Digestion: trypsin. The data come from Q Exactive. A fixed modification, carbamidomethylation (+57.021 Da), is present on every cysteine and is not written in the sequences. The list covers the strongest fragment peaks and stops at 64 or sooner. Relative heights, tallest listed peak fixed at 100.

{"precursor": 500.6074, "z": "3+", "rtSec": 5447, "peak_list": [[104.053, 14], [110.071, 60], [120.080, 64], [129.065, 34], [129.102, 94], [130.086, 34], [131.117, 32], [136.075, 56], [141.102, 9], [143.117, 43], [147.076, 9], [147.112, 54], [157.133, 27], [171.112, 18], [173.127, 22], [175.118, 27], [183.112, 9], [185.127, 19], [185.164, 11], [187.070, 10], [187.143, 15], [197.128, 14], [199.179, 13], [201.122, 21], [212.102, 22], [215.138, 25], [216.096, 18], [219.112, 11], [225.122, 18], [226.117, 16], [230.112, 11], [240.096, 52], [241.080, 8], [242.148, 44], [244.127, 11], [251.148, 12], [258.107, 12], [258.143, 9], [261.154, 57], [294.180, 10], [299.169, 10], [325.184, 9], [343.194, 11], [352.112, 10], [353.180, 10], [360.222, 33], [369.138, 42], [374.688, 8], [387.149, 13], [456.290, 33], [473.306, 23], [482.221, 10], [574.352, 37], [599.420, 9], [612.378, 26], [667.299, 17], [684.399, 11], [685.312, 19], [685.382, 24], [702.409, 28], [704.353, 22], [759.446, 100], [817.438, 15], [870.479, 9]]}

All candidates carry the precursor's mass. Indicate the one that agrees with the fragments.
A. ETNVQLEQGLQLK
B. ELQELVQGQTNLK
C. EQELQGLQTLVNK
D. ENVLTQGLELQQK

C. b and y ion matches: 1 for A, 1 for B, 9 for C and 1 for D.

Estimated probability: 0.99
Fragment assignments:
  129.102 y1-H2O
  130.086 y1-NH3
  147.112 y1
  230.112 a2
  240.096 b2-H2O
  241.080 b2-NH3
  244.127 y2-NH3
  258.107 b2
  261.154 y2
  299.169 int LQG
  343.194 y3-NH3
  360.222 y3
  369.138 b3-H2O
  387.149 b3
  473.306 y4
  482.221 b4-H2O
  574.352 y5
  667.299 b6-H2O
  684.399 y6-H2O
  685.312 b6
  685.382 y6-NH3
  702.409 y6